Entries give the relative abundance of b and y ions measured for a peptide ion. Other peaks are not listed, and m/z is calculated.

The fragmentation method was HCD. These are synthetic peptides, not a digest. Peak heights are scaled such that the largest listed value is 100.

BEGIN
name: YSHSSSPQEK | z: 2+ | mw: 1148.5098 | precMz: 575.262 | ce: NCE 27
147.113 10 <y_1+>
276.155 4 <y_2+>
388.162 13 <b_3+>
450.215 100 <y_8++>
475.194 4 <b_4+>
493.731 29 <y_9++>
501.267 10 <y_4+>
588.299 4 <y_5+>
675.331 16 <y_6+>
762.363 40 <y_7+>
899.422 9 <y_8+>
1003.412 5 <b_9+>
END

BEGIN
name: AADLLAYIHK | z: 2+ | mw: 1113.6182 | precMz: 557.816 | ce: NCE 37
143.081 41 <b_2+>
147.113 12 <y_1+>
258.108 100 <b_3+>
284.172 68 <y_2+>
371.193 14 <b_4+>
372.724 2 <y_6++>
397.256 25 <y_3+>
484.277 4 <b_5+>
486.779 2 <y_8++>
522.298 3 <y_9++>
555.314 3 <b_6+>
560.319 18 <y_4+>
631.356 47 <y_5+>
744.440 37 <y_6+>
857.524 9 <y_7+>
972.551 15 <y_8+>
END

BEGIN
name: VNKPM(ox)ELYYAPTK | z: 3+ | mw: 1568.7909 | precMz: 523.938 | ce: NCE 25
147.113 2 <y_1+>
214.119 6 <b_2+>
290.160 3 <y_5++>
345.213 13 <y_3+>
358.176 6 <b_6++>
371.692 5 <y_6++>
414.718 8 <b_7++>
416.250 11 <y_4+>
496.250 2 <b_8++>
579.314 27 <y_5+>
614.800 10 <y_10++>
678.847 34 <y_11++>
715.344 8 <b_6+>
735.869 100 <y_12++>
742.377 35 <y_6+>
828.428 6 <b_7+>
855.461 3 <y_7+>
991.492 3 <b_8+>
1228.592 6 <y_10+>
END

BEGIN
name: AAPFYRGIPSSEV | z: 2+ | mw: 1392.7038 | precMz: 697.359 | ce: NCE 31
143.081 3 <b_2+>
240.134 8 <b_3+>
387.203 6 <b_4+>
422.730 2 <y_8++>
504.261 4 <y_9++>
550.266 3 <b_5+>
577.796 3 <y_10++>
626.322 89 <y_11++>
661.841 5 <y_12++>
688.351 3 <y_7+>
844.452 100 <y_8+>
1007.516 84 <y_9+>
1154.584 22 <y_10+>
1251.637 7 <y_11+>
END

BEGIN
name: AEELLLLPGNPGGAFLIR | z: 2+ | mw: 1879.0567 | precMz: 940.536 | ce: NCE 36
175.119 10 <y_1+>
201.087 24 <b_2+>
288.203 2 <y_2+>
330.130 29 <b_3+>
401.287 2 <y_3+>
443.214 24 <b_4+>
548.355 2 <y_4+>
556.298 15 <b_5+>
669.382 4 <b_6+>
676.414 1 <y_6+>
733.436 1 <y_7+>
830.488 15 <y_8+>
944.531 2 <y_9+>
1001.553 5 <y_10+>
1098.605 100 <y_11+>
1211.690 19 <y_12+>
1324.774 11 <y_13+>
1437.858 3 <y_14+>
END

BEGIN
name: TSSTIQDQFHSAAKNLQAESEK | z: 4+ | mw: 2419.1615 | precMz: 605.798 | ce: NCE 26
147.113 4 <y_1+>
189.087 28 <b_2+>
363.187 1 <y_3+>
377.167 2 <b_4+>
471.576 2 <y_13+++>
523.777 1 <y_9++>
559.296 2 <y_10++>
563.267 5 <y_5+>
601.627 15 <y_16+++>
644.313 44 <y_17+++>
682.008 49 <y_18+++>
691.326 3 <y_6+>
706.860 5 <y_13++>
715.678 34 <b_20+++>
744.701 100 <y_20+++>
773.712 17 <y_21+++>
780.394 5 <y_14++>
844.424 9 <y_15++>
901.937 24 <y_16++>
918.453 5 <y_8+>
965.966 31 <y_17++>
1022.508 16 <y_18++>
END

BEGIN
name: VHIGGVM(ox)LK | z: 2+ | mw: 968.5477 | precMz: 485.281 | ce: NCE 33
147.113 18 <y_1+>
237.135 100 <b_2+>
260.197 9 <y_2+>
350.219 18 <b_3+>
407.232 11 <y_3+>
435.747 47 <y_8++>
464.262 5 <b_5+>
506.301 1 <y_4+>
563.330 11 <b_6+>
620.344 47 <y_6+>
710.365 3 <b_7+>
733.428 49 <y_7+>
870.487 1 <y_8+>
END

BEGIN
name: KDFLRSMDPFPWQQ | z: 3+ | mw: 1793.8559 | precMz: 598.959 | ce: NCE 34
147.076 100 <y_1+>
244.129 4 <b_2+>
275.135 9 <y_2+>
391.198 1 <b_3+>
439.731 2 <b_7++>
461.214 2 <y_3+>
497.245 23 <b_8++>
545.771 37 <b_9++>
558.267 7 <y_4+>
619.305 58 <b_10++>
660.383 2 <b_5+>
667.832 24 <b_11++>
702.840 3 <y_11++>
760.871 7 <b_12++>
824.901 4 <b_13++>
878.455 3 <b_7+>
993.482 27 <b_8+>
1090.535 5 <b_9+>
1237.603 21 <b_10+>
END

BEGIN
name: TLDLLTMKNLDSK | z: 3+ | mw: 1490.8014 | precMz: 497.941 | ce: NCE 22
215.139 12 <b_2+>
234.145 8 <y_2+>
330.166 2 <b_3+>
443.250 1 <b_4+>
468.745 2 <y_8++>
525.287 4 <y_9++>
581.829 6 <y_10++>
629.839 1 <b_11++>
639.342 100 <y_11++>
695.884 12 <y_12++>
936.482 1 <y_8+>
END

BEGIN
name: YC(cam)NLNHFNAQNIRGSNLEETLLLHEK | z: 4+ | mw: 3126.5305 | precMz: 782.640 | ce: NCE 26
147.113 21 <y_1+>
276.155 17 <y_2+>
285.176 17 <y_7+++>
324.101 34 <b_2+>
376.737 10 <y_6++>
413.214 52 <y_3+>
427.261 17 <y_7++>
438.144 10 <b_3+>
491.782 10 <y_8++>
526.298 66 <y_4+>
532.224 7 <b_8++>
549.260 10 <b_13+++>
551.228 3 <b_4+>
635.292 24 <b_16+++>
639.382 90 <y_5+>
688.794 7 <b_11++>
716.001 24 <b_18+++>
752.466 45 <y_6+>
759.015 14 <b_19+++>
802.330 7 <b_6+>
821.763 10 <y_21+++>
823.386 3 <b_13++>
853.514 59 <y_7+>
859.777 17 <y_22+++>
897.472 7 <y_23+++>
933.508 7 <y_16++>
935.486 48 <y_24+++>
949.398 7 <b_7+>
952.434 100 <b_16++>
982.557 66 <y_8+>
988.830 10 <y_25+++>
1008.977 59 <b_17++>
1033.055 7 <y_18++>
1063.441 7 <b_8+>
1073.498 69 <b_18++>
1090.077 10 <y_19++>
1111.599 24 <y_9+>
1138.019 38 <b_19++>
1163.611 7 <y_20++>
1188.543 24 <b_20++>
1245.085 7 <b_21++>
END

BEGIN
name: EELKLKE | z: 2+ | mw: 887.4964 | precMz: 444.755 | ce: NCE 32
148.060 100 <y_1+>
259.092 33 <b_2+>
259.171 2 <y_4++>
276.155 65 <y_2+>
315.713 20 <y_5++>
371.229 49 <b_6++>
372.177 5 <b_3+>
380.234 4 <y_6++>
389.239 44 <y_3+>
517.334 56 <y_4+>
613.356 10 <b_5+>
630.419 43 <y_5+>
741.451 13 <b_6+>
759.461 13 <y_6+>
END

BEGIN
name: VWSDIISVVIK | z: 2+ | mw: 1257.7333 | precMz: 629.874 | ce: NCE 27
147.113 2 <y_1+>
260.197 3 <y_2+>
286.155 38 <b_2+>
359.265 4 <y_3+>
373.187 3 <b_3+>
458.334 2 <y_4+>
488.214 3 <b_4+>
545.366 9 <y_5+>
580.340 7 <y_10++>
601.298 3 <b_5+>
658.450 16 <y_6+>
771.534 7 <y_7+>
886.561 13 <y_8+>
973.593 100 <y_9+>
1159.672 7 <y_10+>
END

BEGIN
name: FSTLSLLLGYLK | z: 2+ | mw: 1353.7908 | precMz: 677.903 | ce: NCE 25
147.113 8 <y_1+>
235.108 24 <b_2+>
260.197 9 <y_2+>
336.155 14 <b_3+>
423.260 6 <y_3+>
449.239 8 <b_4+>
480.282 27 <y_4+>
510.329 4 <y_9++>
536.271 4 <b_5+>
560.852 3 <y_10++>
593.366 22 <y_5+>
604.368 2 <y_11++>
649.356 4 <b_6+>
706.450 27 <y_6+>
762.440 4 <b_7+>
819.534 32 <y_7+>
875.524 3 <b_8+>
906.566 100 <y_8+>
932.545 2 <b_9+>
1019.650 49 <y_9+>
1095.609 2 <b_10+>
1120.698 32 <y_10+>
1207.730 18 <y_11+>
END